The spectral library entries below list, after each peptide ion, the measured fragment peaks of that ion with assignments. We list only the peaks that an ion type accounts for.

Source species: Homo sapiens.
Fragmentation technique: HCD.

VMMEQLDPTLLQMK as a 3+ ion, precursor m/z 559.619
Mz = 101.071 | I = 17 | ion = Imm-Q
Mz = 102.055 | I = 6 | ion = Imm-E
Mz = 104.053 | I = 47 | ion = Imm-M
Mz = 129.102 | I = 13 | ion = y1-H2O
Mz = 130.086 | I = 14 | ion = y1-NH3
Mz = 147.113 | I = 12 | ion = y1
Mz = 171.113 | I = 13 | ion = internal PT-CO
Mz = 199.108 | I = 24 | ion = internal PT
Mz = 203.121 | I = 89 | ion = a2
Mz = 229.118 | I = 23 | ion = internal LD
Mz = 231.116 | I = 73 | ion = b2
Mz = 233.095 | I = 9 | ion = internal ME-CO
Mz = 240.097 | I = 12 | ion = internal EQ-H2O
Mz = 242.151 | I = 20 | ion = internal QL
Mz = 258.110 | I = 18 | ion = internal EQ
Mz = 261.090 | I = 37 | ion = internal ME
Mz = 278.153 | I = 27 | ion = y2
Mz = 294.180 | I = 11 | ion = internal PTL-H2O
Mz = 312.190 | I = 21 | ion = internal PTL
Mz = 357.176 | I = 13 | ion = internal QLD
Mz = 362.155 | I = 12 | ion = b3
Mz = 389.147 | I = 37 | ion = internal MEQ
Mz = 389.187 | I = 12 | ion = y3-NH3
Mz = 392.130 | I = 7 | ion = internal MME
Mz = 406.211 | I = 21 | ion = y3
Mz = 415.744 | I = 50 | ion = y7²⁺
Mz = 491.200 | I = 10 | ion = b4
Mz = 519.294 | I = 49 | ion = y4
Mz = 619.258 | I = 27 | ion = b5
Mz = 632.379 | I = 57 | ion = y5
Mz = 733.428 | I = 39 | ion = y6
Mz = 812.463 | I = 25 | ion = y7-H2O
Mz = 830.479 | I = 100 | ion = y7
Mz = 945.503 | I = 9 | ion = y8
P(correct): 0.99